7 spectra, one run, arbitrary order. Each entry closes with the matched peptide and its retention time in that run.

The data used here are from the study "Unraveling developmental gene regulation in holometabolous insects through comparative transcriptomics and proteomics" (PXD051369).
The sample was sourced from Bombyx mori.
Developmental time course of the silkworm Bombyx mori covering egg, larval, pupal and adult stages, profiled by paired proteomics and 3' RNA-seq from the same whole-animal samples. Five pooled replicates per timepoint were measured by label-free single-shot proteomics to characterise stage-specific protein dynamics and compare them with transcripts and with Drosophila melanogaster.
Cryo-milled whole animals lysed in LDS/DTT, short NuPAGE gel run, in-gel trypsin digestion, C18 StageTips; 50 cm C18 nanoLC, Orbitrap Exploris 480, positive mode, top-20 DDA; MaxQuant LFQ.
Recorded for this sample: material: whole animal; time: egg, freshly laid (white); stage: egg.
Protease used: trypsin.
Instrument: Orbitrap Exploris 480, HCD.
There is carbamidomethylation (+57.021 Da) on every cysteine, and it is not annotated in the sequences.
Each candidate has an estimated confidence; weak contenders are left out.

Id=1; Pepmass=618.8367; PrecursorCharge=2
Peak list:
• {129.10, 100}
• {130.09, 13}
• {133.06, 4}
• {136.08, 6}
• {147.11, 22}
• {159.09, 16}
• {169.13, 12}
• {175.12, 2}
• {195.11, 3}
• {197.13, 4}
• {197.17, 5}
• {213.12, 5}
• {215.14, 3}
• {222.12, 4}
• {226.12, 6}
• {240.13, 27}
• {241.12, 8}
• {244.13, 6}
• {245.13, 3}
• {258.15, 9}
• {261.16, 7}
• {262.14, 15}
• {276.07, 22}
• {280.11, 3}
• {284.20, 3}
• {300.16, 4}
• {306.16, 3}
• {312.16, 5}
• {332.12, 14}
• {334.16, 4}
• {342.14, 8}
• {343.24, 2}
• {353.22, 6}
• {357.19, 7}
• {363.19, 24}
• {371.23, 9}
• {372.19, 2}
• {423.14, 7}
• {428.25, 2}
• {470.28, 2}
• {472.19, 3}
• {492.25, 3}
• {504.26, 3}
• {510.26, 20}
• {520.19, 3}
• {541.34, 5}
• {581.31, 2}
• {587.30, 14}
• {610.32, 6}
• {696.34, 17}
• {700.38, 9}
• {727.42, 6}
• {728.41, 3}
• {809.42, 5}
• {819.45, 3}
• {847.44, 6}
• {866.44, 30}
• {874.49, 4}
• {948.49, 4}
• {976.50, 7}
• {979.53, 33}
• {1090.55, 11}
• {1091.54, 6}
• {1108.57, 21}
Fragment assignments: {"y1-H2O": 129.10, "y1-NH3": 130.09, "y1": 147.11, "immonium W": 159.09, "b2-H2O": 240.13, "b2-NH3": 241.12, "y2-H2O": 244.13, "b2": 258.15, "y2": 262.14, "int(IGL)": 284.20, "int(EIG)": 300.16, "int(WF-CO)": 306.16, "int(WF)": 334.16, "a3": 343.24, "b3-H2O": 353.22, "int(GLW)": 357.19, "y3": 363.19, "b3": 371.23, "b4": 428.25, "int(IGLW)": 470.28, "y4-H2O": 492.25, "int(GLWF)": 504.26, "y4": 510.26, "b5": 541.34, "precursor-NH3++": 610.32, "y5": 696.34, "b6": 727.42, "y6": 809.42, "y7": 866.44, "b7": 874.49, "y8": 979.53, "b9": 1090.55, "y9-NH3": 1091.54, "y9": 1108.57}
Candidate: KEIGLWFTDK [confident, 99%]
Probable second peptide in the scan: RAPFDLFENK/2 at m/z 618.82, with y2 261.16, b5 587.30, b6 700.38, b7 847.44, b8 976.50
RT (min): 82.8

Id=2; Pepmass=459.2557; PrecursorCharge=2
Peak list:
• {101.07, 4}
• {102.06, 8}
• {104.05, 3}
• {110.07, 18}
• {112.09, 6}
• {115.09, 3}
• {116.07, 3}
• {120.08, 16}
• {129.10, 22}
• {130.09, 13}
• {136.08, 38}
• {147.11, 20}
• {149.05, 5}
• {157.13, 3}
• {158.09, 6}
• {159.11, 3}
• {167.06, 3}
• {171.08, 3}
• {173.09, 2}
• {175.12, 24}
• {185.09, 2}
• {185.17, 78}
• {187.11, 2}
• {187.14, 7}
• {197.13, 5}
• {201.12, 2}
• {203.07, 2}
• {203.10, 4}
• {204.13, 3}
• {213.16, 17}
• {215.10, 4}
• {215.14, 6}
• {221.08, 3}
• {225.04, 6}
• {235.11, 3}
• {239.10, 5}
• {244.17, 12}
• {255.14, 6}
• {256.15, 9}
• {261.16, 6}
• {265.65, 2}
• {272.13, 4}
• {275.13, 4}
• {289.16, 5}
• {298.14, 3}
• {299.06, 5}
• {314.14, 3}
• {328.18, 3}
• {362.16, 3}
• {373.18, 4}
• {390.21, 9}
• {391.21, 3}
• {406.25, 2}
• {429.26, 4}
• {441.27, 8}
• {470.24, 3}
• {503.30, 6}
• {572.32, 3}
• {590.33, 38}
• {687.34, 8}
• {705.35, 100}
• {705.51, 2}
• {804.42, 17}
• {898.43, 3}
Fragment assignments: {"immonium R-NH3": 112.09, "y1-NH3": 158.09, "y1": 175.12, "a2": 185.17, "int(VD-CO)": 187.11, "int(SL)": 201.12, "int(DS)": 203.07, "b2": 213.16, "int(VD)": 215.10, "y2-NH3": 272.13, "y2": 289.16, "b3": 328.18, "y3-NH3": 373.18, "y3": 390.21, "y4": 503.30, "y5-H2O": 572.32, "y5": 590.33, "y6-H2O": 687.34, "y6": 705.35, "y7": 804.42}
Candidate: LVDSLTNR [confident, 99%]
RT (min): 45.9

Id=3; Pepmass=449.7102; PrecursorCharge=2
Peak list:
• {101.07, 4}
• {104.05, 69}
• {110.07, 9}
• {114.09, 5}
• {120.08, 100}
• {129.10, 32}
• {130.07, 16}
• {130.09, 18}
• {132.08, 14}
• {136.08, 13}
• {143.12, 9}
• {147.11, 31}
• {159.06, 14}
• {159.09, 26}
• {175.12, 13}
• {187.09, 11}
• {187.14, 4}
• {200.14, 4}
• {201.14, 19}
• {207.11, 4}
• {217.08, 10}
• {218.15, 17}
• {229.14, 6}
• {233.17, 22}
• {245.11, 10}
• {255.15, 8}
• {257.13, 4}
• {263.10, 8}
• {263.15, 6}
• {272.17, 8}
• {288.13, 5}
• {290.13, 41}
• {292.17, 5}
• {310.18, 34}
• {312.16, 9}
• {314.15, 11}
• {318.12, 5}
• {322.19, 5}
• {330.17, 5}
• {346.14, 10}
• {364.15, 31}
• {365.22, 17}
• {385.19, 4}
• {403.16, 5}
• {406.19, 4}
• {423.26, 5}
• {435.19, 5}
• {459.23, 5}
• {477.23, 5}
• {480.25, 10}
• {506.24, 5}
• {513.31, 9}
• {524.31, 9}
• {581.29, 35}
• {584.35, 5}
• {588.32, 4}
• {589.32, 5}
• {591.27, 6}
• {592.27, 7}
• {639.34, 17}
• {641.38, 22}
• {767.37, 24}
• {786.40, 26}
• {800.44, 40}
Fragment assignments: {"immonium M": 104.05, "immonium F": 120.08, "y1-H2O": 129.10, "y1-NH3": 130.09, "y1": 147.11, "immonium W": 159.09, "y2-H2O": 200.14, "int(TD)": 217.08, "y2": 218.15, "int(DF)": 263.10, "int(WT)": 288.13, "a2": 290.13, "b2": 318.12, "int(TDF-H2O)": 346.14, "int(TDF)": 364.15, "y3": 365.22, "int(WTD)": 403.16, "int(TDFA)": 435.19, "y4": 480.25, "y5": 581.29, "y6": 767.37}
Candidate: MWTDFAK [confident, 99%]
Probable second peptide in the scan: IFDTIYK/2 at m/z 450.25, with y2 310.18, y3 423.26, b4 477.23, y4 524.31, y5 639.34, y6 786.40
RT (min): 71.2

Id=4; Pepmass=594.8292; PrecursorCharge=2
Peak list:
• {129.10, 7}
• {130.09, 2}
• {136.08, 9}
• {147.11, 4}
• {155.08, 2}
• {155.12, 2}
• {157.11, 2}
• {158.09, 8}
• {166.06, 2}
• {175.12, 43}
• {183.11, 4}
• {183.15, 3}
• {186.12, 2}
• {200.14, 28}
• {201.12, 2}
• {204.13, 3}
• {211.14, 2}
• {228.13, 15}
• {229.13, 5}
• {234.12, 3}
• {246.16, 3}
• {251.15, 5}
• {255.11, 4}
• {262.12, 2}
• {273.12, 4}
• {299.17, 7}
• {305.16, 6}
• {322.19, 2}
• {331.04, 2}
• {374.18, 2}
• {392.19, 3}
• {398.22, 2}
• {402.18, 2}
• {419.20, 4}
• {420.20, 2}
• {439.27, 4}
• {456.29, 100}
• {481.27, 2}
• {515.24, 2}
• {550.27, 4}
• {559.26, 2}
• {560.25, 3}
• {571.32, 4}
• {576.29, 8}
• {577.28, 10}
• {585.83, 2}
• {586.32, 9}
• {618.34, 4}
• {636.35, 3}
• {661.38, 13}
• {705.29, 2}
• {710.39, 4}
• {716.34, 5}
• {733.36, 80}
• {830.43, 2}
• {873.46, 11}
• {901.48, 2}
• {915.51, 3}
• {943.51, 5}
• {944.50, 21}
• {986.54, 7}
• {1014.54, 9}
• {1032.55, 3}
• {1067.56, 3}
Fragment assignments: {"immonium Y": 136.08, "y1-H2O": 157.11, "y1-NH3": 158.09, "y1": 175.12, "int(PI-CO)": 183.15, "a2": 200.14, "int(PI)": 211.14, "b2": 228.13, "y2-NH3": 229.13, "y2": 246.16, "b3": 299.17, "y4-NH3": 439.27, "y4": 456.29, "y8++": 481.27, "y5": 571.32, "precursor-H2O++": 585.83, "precursor-NH3++": 586.32, "b5": 618.34, "y6-NH3": 710.39, "b6-NH3": 716.34, "b6": 733.36, "y7-NH3": 873.46, "a8": 915.51, "b8": 943.51, "y8-NH3": 944.50, "a9": 986.54, "b9": 1014.54}
Candidate: NLAYRDPIAR [confident, 99%]
RT (min): 51.5

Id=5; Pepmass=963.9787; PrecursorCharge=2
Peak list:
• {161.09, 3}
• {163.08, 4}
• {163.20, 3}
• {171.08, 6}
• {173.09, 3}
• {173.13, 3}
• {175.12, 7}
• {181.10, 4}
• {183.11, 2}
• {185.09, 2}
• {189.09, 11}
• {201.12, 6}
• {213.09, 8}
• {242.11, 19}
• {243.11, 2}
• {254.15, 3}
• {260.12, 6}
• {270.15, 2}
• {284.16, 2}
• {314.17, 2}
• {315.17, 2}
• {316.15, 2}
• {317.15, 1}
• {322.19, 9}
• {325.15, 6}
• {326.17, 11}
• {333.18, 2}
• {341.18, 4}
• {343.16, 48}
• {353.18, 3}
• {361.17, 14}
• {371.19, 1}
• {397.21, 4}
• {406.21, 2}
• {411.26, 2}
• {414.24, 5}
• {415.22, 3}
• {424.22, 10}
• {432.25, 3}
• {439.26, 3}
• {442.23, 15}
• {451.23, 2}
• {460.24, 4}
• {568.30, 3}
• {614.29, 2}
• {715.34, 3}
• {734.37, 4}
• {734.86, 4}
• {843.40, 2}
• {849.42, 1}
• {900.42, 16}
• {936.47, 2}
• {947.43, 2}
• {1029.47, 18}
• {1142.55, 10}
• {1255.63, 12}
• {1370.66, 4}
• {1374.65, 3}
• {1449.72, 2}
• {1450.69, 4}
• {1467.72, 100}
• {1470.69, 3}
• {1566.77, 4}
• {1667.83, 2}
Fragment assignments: {"a2": 161.09, "b2-H2O": 171.08, "int(AT)": 173.09, "int(TV-CO)": 173.13, "y1": 175.12, "int(TV-H2O)": 183.11, "int(PD-CO)": 185.09, "b2": 189.09, "int(TV)": 201.12, "int(PD)": 213.09, "b3-H2O": 242.11, "b3": 260.12, "y2": 322.19, "int(PDL)": 326.17, "b4-H2O": 343.16, "b4": 361.17, "a5": 432.25, "int(PDLI)": 439.26, "b5-H2O": 442.23, "y3": 451.23, "b5": 460.24, "int(PDLIE)": 568.30, "y4": 614.29, "y5": 715.34, "y12++": 734.37, "y12++ isotope": 734.86, "y6": 843.40, "y7": 900.42, "y8": 1029.47, "y9": 1142.55, "y10": 1255.63, "y11": 1370.66, "y12-NH3": 1450.69, "y12": 1467.72, "y13": 1566.77, "y14": 1667.83}
Candidate: TSATVPDLIEGQTYEFR [confident, 99%]
RT (min): 97.2

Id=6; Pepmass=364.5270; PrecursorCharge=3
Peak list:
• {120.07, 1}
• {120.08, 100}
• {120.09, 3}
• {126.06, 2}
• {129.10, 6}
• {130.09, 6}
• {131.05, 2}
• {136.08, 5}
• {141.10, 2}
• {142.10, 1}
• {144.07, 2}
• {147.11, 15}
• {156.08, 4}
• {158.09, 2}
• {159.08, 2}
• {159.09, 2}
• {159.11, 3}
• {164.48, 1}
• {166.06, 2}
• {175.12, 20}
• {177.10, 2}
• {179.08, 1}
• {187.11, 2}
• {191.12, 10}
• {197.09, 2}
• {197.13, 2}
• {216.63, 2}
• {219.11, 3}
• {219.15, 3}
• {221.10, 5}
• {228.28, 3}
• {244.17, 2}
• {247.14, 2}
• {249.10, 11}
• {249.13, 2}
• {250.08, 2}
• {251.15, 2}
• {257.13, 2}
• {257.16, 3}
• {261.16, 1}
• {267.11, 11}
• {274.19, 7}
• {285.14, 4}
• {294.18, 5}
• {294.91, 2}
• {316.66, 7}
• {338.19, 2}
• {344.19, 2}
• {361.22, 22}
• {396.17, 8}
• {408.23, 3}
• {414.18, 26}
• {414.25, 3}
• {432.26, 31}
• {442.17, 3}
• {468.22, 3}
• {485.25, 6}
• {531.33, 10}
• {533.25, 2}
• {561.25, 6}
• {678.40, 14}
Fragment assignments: {"immonium F": 120.08, "y1-NH3": 158.09, "int(AS)": 159.08, "int(SV-CO)": 159.11, "y1": 175.12, "int(SV)": 187.11, "y4++": 216.63, "int(FV-CO)": 219.15, "int(FV)": 247.14, "int(EH-H2O)": 249.10, "a2": 249.13, "y2-NH3": 257.16, "int(EH)": 267.11, "y2": 274.19, "int(HF)": 285.14, "y3-NH3": 344.19, "y3": 361.22, "b3-H2O": 396.17, "y7++": 408.23, "b3": 414.18, "y4-H2O": 414.25, "y4": 432.26, "y5": 531.33, "a4": 533.25, "b4": 561.25, "y6": 678.40}
Candidate: FEHFVASVR [confident, 99%]
RT (min): 53.0

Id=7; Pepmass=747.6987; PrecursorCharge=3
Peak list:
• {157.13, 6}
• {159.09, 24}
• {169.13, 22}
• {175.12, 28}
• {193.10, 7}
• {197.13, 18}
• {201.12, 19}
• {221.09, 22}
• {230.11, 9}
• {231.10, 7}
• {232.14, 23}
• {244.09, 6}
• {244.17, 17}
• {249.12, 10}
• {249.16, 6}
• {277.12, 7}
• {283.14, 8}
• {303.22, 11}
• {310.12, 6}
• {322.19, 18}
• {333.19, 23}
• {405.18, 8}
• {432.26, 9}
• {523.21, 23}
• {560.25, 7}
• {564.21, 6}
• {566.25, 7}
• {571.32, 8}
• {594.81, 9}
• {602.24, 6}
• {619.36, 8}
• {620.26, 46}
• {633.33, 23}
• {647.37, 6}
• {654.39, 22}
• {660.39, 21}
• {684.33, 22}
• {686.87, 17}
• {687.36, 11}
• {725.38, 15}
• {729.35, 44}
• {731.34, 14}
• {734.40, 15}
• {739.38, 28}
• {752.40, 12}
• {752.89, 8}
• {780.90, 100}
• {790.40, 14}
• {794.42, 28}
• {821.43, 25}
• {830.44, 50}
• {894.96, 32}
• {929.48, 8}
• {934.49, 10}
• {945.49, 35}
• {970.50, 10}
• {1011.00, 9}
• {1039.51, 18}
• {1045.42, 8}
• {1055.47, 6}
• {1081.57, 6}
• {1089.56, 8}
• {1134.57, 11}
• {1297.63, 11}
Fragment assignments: {"y1": 175.12, "a2": 193.10, "b2": 221.09, "y2": 232.14, "b5-H2O": 564.21, "y5": 571.32, "y10++": 594.81, "y12++": 686.87, "y13++": 752.40, "y14++": 780.90, "y15-H2O++": 821.43, "y15++": 830.44, "y16++": 894.96, "y17++": 945.49, "y8-NH3": 970.50, "y18++": 1011.00, "y19++": 1039.51}
Candidate: YGMTEVGMALSNPYRPLEGR [confident, 99%]
RT (min): 93.4